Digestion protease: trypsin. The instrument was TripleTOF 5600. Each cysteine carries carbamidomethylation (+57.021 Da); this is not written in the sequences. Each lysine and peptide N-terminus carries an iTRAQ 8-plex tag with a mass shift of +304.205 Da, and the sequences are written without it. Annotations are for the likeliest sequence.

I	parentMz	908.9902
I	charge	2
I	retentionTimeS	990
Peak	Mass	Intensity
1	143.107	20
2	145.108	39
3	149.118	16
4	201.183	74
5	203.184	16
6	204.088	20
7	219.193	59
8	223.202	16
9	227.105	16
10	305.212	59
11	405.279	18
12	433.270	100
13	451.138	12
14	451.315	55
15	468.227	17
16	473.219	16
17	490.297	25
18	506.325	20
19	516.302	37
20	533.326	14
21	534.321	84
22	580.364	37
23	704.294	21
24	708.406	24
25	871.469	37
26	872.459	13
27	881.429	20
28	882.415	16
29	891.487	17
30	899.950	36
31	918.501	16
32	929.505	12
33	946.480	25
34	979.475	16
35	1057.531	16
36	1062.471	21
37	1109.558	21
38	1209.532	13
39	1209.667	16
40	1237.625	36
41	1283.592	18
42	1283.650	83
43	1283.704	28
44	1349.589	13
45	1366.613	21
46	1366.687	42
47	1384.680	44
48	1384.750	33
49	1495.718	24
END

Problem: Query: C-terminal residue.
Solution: Lysine (K).

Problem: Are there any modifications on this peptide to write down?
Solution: Nope.

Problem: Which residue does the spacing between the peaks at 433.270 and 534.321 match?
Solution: The match is threonine (T): gap 101.051, residue mass 101.048.

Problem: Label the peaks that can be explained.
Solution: y(1) +K 451.32, y(2) +E 580.36, y(3) +Q 708.41, y(4) +Y 871.47, y(7) +PEW 1283.65, y(8) +T 1384.68, b(1) +Q 433.27, b(2) +T 534.32, b(5) +PEW 946.48, b(6) +Y 1109.56, b(7) +Q 1237.63, y(8)-18 1366.69, b(2)-18 516.30, a(1) 405.28, a(2) 506.33, cleaved tag 305.21

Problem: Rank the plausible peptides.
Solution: QTPEWYQEK
ID confidence: very high
Runners-up: none

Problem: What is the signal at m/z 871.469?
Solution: That's y(4) at m/z 871.469, in other words the last 4 residues (YQEK), charge 1+.

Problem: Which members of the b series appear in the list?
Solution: b1, b2, b5, b6 and b7.

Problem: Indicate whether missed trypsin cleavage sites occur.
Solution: Missed cleavages: none.

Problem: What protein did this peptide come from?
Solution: monodehydroascorbate reductase (NADH) (Ahy_B03g064228, A0A444ZZ66), residues 134 to 142 (shared; other genes: 1).